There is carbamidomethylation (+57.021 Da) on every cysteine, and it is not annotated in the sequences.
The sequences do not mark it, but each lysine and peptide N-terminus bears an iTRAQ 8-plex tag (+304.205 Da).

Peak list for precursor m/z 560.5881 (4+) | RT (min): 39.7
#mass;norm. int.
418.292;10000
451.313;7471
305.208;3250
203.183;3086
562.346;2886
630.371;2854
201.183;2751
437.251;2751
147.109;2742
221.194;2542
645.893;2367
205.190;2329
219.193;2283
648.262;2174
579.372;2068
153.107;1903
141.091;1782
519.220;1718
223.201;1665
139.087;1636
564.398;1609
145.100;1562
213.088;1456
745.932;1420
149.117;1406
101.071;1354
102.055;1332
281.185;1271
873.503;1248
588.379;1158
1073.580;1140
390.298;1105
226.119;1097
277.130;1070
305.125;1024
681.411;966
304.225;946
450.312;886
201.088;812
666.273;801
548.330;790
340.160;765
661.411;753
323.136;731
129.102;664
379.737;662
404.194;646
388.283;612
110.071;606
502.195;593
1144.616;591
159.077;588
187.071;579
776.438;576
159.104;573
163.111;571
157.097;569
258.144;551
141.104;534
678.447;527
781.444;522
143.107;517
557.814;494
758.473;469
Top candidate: LPDLKDAEAVQK, probability 0.99
Calculated mass: 2238.3352 Da
Mass error: -5.3 ppm
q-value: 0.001
Order not fixed by the main ion series: P2-D3, L4-K5
Interpreted peaks:
- 101.071: Imm-Q
- 102.055: Imm-E
- 305.208: intact tag
- 390.298: a1
- 418.292: b1
- 451.313: y1
- 562.346: y2-NH3
- 579.372: y2
- 588.379: b5^2
- 630.371: b3
- 645.893: b6^2
- 661.411: y3-NH3
- 678.447: y3
- 681.411: b7^2
- 745.932: b8^2
- 776.438: internal DLKD
- 781.444: b9^2

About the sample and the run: Taxonomy: Capra hircus. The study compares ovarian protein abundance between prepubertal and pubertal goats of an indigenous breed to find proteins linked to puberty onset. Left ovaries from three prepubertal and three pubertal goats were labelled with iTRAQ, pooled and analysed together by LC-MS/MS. Conditions of this sample: strain: Anhui white goat; material: ovary; itraq mix: prepubertal and pubertal ovaries. The peptides come from proteins digested with trypsin. Measured on Q Exactive HF.